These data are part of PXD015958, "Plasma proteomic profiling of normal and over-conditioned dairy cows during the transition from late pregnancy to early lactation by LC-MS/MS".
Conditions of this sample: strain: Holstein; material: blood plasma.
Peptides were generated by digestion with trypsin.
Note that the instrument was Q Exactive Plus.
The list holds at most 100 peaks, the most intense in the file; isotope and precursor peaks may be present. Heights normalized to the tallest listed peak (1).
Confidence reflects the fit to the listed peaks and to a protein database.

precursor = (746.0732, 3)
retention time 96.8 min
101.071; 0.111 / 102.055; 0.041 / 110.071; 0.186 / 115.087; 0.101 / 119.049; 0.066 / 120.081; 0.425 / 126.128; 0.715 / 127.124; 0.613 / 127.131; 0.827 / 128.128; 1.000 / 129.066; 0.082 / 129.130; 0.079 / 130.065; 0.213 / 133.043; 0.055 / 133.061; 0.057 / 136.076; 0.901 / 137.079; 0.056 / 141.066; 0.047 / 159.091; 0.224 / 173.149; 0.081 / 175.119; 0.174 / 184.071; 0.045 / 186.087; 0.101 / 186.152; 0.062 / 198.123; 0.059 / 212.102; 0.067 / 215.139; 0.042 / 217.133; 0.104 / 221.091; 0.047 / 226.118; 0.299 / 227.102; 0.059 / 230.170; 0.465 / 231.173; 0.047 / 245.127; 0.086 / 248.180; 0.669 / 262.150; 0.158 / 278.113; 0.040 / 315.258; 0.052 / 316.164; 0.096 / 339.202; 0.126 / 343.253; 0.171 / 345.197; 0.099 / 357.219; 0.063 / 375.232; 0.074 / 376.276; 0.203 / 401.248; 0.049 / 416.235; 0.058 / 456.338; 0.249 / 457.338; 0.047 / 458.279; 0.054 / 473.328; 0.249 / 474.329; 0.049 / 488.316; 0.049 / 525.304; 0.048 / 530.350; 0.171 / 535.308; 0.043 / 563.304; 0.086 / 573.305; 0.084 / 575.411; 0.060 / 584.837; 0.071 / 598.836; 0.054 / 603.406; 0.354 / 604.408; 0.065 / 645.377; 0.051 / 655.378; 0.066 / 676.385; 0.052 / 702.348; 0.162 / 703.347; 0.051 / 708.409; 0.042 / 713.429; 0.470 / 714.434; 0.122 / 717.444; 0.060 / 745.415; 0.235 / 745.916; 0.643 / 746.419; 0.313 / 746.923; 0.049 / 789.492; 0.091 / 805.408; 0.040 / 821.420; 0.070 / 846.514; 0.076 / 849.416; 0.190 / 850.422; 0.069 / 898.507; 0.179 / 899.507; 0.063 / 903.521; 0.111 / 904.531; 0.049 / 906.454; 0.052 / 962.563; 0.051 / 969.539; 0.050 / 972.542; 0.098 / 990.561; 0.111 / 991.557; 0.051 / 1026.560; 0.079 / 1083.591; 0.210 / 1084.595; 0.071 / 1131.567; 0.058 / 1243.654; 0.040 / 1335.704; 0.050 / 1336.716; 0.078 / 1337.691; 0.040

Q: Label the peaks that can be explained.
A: 101.071 = imm(Q) | 120.081 = imm(F) | 126.128 = tag reporter | 127.124 = tag reporter | 127.131 = tag reporter | 128.128 = tag reporter | 129.066 = int GA | 129.130 = tag reporter | 136.076 = imm(Y) | 137.079 = imm(Y) M+1 | 159.091 = imm(W) | 175.119 = y1+ | 186.087 = int GQ | 198.123 = int QP-CO | 221.091 = int YG | 226.118 = int QP | 230.170 = intact tag | 231.173 = intact tag M+1 | 245.127 = y2-NH3+ | 262.150 = y2+ | 278.113 = int YGG | 315.258 = a1+ | 339.202 = int PQL | 343.253 = b1+ | 357.219 = y6++ | 375.232 = y3+ | 456.338 = b2+ | 457.338 = b2+ M+1 | 488.316 = y4+ | 575.411 = a3+ | 603.406 = b3+ | 604.408 = b3+ M+1 | 713.429 = y6+ | 714.434 = y6+ M+1 | 789.492 = b4+ | 846.514 = b5+ | 898.507 = y8+ | 899.507 = y8+ M+1 | 903.521 = b6+ | 904.531 = b6+ M+1 | 962.563 = a7+ | 969.539 = y9+ | 972.542 = b7-H2O+ | 990.561 = b7+ | 991.557 = b7+ M+1 | 1026.560 = y10+ | 1083.591 = y11+ | 1084.595 = y11+ M+1

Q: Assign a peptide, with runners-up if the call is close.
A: [TMT6plex]-LLFWGGSYGGAGQPQLISR
Confidence in the match: very high
Alternative assignments: n/a

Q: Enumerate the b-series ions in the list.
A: b1, b2, b3, b4, b5, b6 and b7.

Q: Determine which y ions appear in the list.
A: y1, y2, y3, y4, y6, y8, y9, y10 and y11.

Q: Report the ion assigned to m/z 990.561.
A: m/z 990.561: b7+, the first 7 residues (LLFWGGS), charge 1+.

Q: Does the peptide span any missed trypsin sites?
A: No.